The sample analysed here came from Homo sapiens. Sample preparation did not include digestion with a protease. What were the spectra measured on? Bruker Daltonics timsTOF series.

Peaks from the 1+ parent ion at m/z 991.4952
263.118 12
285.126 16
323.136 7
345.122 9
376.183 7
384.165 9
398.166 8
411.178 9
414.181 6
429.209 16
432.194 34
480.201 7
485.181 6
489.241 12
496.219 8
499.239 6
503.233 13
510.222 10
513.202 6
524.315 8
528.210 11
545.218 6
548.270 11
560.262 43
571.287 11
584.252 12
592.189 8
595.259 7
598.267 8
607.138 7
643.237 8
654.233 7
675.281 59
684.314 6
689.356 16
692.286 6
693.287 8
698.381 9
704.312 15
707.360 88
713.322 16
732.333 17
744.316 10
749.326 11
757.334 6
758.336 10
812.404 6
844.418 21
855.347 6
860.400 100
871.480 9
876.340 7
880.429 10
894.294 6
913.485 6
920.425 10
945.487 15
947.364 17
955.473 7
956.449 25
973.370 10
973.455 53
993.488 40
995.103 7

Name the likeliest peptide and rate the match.
FHFAGDGKL - secure, 99%

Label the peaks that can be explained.
* 285.126 = b2
* 432.194 = b3
* 489.241 = y5
* 503.233 = b4
* 560.262 = b5
* 675.281 = b6
* 689.356 = y7-18
* 707.360 = y7
* 844.418 = y8
* 860.400 = b8
* 973.455 = prec-18

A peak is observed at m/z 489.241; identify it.
The signal at m/z 489.241 corresponds to y5, namely the last 5 residues (GDGKL), charge 1+.

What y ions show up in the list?
y5, y7 and y8.